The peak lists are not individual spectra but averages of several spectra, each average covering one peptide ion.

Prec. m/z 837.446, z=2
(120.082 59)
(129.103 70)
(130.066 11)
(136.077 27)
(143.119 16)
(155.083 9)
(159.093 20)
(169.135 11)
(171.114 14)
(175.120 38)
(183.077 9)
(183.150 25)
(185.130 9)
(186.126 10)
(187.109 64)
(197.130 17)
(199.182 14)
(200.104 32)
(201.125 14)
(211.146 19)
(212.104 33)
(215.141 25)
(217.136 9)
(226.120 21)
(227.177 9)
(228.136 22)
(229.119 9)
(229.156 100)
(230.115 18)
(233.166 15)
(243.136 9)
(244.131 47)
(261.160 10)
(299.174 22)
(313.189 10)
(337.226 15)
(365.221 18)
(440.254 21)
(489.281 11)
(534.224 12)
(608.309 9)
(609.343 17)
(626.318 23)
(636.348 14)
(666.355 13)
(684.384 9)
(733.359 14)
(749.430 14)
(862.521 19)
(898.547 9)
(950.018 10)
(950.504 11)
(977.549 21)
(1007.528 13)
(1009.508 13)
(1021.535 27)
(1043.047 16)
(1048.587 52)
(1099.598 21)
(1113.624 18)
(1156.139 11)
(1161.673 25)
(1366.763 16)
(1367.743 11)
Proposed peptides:
1. Q(-17.03)TGDKIADLLFSLNR | 0.99
Mods: cyclisation to pyroglutamate on Q1
Cleavages seen: 8 of 14
Ion assignments:
- imm(F), 120.082
- y9, 1048.587
- y1, 175.120
- b10-NH3, 1021.535
- y10, 1161.673
- b6, 626.318
- y8, 977.549
- y7, 862.521
- y5, 636.348
- y6, 749.430
- y4, 489.281
- b6-H2O, 608.309

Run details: Sampled organism(s): Escherichia coli. The spectra were recorded with HCD fragmentation.